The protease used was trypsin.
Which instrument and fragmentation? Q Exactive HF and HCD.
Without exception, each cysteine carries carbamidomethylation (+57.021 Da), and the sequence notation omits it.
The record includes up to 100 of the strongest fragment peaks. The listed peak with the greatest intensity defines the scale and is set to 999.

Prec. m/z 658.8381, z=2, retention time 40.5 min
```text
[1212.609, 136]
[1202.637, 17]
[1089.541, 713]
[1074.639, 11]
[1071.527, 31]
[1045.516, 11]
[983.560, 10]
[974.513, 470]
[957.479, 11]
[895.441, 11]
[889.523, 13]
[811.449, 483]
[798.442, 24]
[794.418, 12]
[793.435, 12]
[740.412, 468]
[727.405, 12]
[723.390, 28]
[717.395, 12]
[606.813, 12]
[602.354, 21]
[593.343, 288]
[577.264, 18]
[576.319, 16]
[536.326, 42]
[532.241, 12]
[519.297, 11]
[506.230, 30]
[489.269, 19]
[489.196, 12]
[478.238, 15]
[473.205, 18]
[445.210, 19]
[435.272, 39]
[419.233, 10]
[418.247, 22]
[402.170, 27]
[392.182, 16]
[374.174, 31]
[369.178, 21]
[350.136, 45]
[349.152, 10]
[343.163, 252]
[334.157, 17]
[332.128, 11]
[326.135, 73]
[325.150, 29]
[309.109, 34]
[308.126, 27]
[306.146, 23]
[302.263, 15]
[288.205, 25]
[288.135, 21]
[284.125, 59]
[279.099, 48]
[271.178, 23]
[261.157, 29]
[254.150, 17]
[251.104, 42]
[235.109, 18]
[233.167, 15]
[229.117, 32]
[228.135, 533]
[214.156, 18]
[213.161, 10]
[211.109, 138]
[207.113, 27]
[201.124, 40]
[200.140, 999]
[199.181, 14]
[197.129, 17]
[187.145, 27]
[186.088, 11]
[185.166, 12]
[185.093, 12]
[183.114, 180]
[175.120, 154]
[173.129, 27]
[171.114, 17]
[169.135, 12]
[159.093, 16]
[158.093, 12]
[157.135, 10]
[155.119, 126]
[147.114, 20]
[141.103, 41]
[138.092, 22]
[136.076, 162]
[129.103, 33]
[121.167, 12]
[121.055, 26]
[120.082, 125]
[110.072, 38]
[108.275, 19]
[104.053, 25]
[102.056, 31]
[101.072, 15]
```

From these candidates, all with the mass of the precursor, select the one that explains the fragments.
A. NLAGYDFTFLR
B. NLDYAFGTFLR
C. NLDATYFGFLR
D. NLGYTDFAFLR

Answer: B
The b and y ions that match come to 7 for A, 14 for B, 8 for C and 6 for D.

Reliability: very high
Ion assignments: 120.082 Imm-F | 136.076 Imm-Y | 158.093 y1-NH3+ | 175.120 y1+ | 200.140 a2+ | 201.124 internal LD-CO | 207.113 internal YA-CO | 211.109 b2-NH3+ | 228.135 b2+ | 229.117 internal LD | 235.109 internal YA | 251.104 internal DY-CO | 271.178 y2-NH3+ | 279.099 internal DY | 288.135 internal FGT-H2O | 288.205 y2+ | 306.146 internal FGT | 325.150 b3-H2O+ | 326.135 b3-NH3+ | 343.163 b3+ | 350.136 internal DYA | 392.182 internal LDY | 418.247 y3-NH3+ | 419.233 internal GTFL | 435.272 y3+ | 489.196 b4-NH3+ | 506.230 b4+ | 519.297 y4-NH3+ | 536.326 y4+ | 576.319 y5-NH3+ | 577.264 b5+ | 593.343 y5+ | 723.390 y6-NH3+ | 740.412 y6+ | 793.435 y7-H2O+ | 794.418 y7-NH3+ | 811.449 y7+ | 957.479 y8-NH3+ | 974.513 y8+ | 1071.527 y9-H2O+ | 1089.541 y9+ | 1202.637 y10+